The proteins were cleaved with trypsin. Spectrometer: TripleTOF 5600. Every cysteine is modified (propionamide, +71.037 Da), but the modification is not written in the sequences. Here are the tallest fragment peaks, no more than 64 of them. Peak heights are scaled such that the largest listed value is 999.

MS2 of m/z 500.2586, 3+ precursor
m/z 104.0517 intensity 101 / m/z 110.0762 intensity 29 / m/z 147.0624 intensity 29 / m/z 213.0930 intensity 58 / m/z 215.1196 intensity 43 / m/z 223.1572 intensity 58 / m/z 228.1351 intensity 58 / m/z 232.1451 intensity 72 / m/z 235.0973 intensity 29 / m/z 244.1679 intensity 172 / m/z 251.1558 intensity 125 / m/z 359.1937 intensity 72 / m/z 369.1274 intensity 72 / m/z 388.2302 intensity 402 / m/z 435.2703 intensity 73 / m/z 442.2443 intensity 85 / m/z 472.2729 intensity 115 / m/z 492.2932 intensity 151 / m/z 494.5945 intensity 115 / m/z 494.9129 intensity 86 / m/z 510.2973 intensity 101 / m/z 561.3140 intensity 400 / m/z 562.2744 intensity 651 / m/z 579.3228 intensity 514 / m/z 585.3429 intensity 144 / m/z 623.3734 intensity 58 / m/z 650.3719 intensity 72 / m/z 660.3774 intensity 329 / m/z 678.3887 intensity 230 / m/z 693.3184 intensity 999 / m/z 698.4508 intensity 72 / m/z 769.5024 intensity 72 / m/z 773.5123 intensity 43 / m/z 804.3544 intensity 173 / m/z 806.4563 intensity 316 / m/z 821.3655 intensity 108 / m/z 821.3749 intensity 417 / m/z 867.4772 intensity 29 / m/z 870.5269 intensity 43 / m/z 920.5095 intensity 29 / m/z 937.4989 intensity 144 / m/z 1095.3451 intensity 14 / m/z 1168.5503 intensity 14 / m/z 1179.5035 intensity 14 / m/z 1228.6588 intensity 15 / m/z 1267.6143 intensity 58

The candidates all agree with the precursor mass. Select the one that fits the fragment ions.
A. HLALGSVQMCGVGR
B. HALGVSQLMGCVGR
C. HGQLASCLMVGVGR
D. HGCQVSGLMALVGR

Best fit: A
Matching b and y ions: 12 for A, 6 for B, 3 for C and 3 for D.

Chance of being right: 99%
Marked peaks:
  104.0517 immonium M
  223.1572 a2
  228.1351 int. VQ
  388.2302 y4
  435.2703 b4
  492.2932 b5
  561.3140 b6-H2O
  562.2744 y5
  579.3228 b6
  660.3774 b7-H2O
  678.3887 b7
  693.3184 y6
  804.3544 y7-NH3
  806.4563 b8
  821.3749 y7
  937.4989 b9
  1168.5503 b11
  1267.6143 b12